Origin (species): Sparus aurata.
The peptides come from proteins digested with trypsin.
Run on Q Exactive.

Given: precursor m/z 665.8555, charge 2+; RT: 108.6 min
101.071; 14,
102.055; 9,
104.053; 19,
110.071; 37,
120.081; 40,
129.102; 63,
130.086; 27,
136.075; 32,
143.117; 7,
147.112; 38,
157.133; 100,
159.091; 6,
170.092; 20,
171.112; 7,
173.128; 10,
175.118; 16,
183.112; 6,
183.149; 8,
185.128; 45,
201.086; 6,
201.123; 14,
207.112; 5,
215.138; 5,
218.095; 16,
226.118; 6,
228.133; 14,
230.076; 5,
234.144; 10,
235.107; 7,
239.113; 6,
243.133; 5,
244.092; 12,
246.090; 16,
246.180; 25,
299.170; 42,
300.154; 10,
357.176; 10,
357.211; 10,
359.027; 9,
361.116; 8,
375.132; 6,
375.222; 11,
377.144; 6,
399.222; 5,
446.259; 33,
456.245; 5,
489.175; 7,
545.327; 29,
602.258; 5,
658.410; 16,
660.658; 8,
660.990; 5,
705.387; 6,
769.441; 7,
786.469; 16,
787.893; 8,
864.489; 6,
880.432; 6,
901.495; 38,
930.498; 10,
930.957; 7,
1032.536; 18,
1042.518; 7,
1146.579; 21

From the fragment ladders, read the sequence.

With m/z 665.8555 and charge 2+, the precursor has a neutral mass of 1329.696 Da.

Reading the y ions from the C-terminus, with water plus a proton (19.018) as the start:
y1 147.112: +128.094 = K
y2 246.180: +99.068 = V
y3 375.222: +129.042 = E
y4 446.259: +71.037 = A
y5 545.327: +99.068 = V
y6 658.410: +113.083 = L/I
y7 786.469: +128.059 = Q
y8 901.495: +115.026 = D
y9 1032.536: +131.041 = M
y10 1146.579: +114.043 = N
What is left from the last y ion to MH+: 184.12 = a gap, perhaps A + L/I

From a start of one proton (1.007), the b ions read from the N-terminal end:
b2 185.128: +184.121 = a gap, perhaps A + L/I
b3 299.170: +114.042 = N

Partial sequence: [184.121]NMDQLVAEVK. Mass does not tell L from I, so L stands for either.

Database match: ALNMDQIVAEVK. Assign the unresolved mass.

184.121 Da is AL, whose residues add up to 184.121.
Its calculated mass is 1329.696 Da, and the precursor gives 1329.696.

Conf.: very strong
What each peak is:
a2: 157.133
y1-H2O: 129.102
b2: 185.128
b3: 299.170
y1: 147.112
y8: 901.495
y4: 446.259
y5: 545.327
y1-NH3: 130.086
y2: 246.180
y10: 1146.579
M immonium: 104.053
y9: 1032.536
internal-NM-CO: 218.095
y6: 658.410
internal-NM: 246.090
y7: 786.469
internal-LN: 228.133
Q immonium: 101.071
internal-DQ: 244.092
y3: 375.222
internal-DQI: 357.176
internal-VAE: 300.154
y3-H2O: 357.211
E immonium: 102.055
internal-NMD: 361.116
internal-VA: 171.112
y7-NH3: 769.441
internal-NMDQ: 489.175
internal-VA-CO: 143.117
internal-MDQ: 375.132
internal-AE: 201.086
internal-VAEV: 399.222
internal-DQIV: 456.245